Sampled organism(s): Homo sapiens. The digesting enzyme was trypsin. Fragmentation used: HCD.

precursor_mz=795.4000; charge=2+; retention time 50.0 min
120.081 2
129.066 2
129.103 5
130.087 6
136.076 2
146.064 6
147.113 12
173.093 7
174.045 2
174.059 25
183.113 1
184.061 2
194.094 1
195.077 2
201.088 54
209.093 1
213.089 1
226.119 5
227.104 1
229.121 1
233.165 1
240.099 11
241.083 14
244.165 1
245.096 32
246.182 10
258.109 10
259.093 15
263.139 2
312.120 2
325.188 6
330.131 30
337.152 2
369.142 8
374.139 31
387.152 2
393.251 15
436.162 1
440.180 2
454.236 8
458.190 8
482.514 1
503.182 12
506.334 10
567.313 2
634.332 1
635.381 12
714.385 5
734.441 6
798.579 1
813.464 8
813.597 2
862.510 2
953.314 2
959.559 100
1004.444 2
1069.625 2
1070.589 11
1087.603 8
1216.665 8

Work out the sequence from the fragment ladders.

A neutral mass of 1588.785 Da follows from the precursor at m/z 795.4000 with charge 2+.

y series (read from the C-terminus; start 19.018, water plus a proton):
y1 147.113: +128.095 = K
y2 246.182: +99.069 = V
y3 393.251: +147.069 = F
y4 506.334: +113.083 = L/I
y5 635.381: +129.047 = E
y6 734.441: +99.060 = V
y7 862.510: +128.069 = Q
y8 959.559: +97.049 = P
y10 1216.665: +257.106 = a gap that fits A + W, or E + Q (order open)
Last y ion to MH+: 373.13 = an unassigned stretch

Beginning at a proton (1.007), read the b ions from the N-terminus:
b1 174.059: +173.052 = M with the terminal +42.01
b2 245.096: +71.037 = A
b3 374.139: +129.043 = E
b4 503.182: +129.043 = E

b 503.182 plus y 959.559 differs from the neutral mass plus two protons by 128.06 = Q

It matches (+42.01)-MAEEQPQVELFVK, which is 1588.781 Da by calculation. Telling L from I takes more than these masses.

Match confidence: secure, 99%
Fragment assignments:
959.559 y8
201.088 int. AE
245.096 b2
374.139 b3
330.131 int. AEE
174.059 b1
393.251 y3
259.093 int. EE
241.083 int. EE-18
635.381 y5
503.182 b4
147.113 y1
1070.589 y9-17
240.099 int. EQ-18
506.334 y4
246.182 y2
258.109 int. EQ
369.142 int. EEQ-18
1216.665 y10
458.190 int. AEEQ
173.093 int. AE-28
325.188 int. PQV
734.441 y6
130.087 y1-17
146.064 a1
714.385 int. PQVELF
129.103 y1-18
226.119 int. QP
862.510 y7
567.313 int. PQVEL
120.081 imm F
312.120 int. AEE-18
387.152 int. EEQ
229.121 int. VE